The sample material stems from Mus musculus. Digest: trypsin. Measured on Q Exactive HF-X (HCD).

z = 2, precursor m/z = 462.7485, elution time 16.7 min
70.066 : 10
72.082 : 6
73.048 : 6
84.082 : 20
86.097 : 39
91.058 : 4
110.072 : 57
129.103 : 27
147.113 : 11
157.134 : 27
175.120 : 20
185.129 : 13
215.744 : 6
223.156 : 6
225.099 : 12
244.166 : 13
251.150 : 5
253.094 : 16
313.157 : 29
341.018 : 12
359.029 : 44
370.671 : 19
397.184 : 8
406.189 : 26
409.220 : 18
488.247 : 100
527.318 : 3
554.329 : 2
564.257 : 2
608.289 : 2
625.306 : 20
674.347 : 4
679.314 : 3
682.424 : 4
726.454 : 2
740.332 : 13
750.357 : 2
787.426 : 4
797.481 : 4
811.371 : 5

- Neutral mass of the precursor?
  From (m/z − 1.00728) × 2 we get 923.482 Da.

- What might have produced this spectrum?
  HLEQNGVK
Match confidence: 95%
Could also be: none

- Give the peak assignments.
  72.082 V immonium; 84.082 K-NH3 immonium; 86.097 L/I immonium; 110.072 H immonium; 129.103 y1-H2O; 147.113 y1; 223.156 a2; 251.150 b2; 674.347 y6; 679.314 b6; 787.426 y7
Probably co-isolated: LADHPSER (2+), giving 175.120 y1; 185.129 b2; 488.247 y4; 625.306 y5; 740.332 y6; 811.371 y7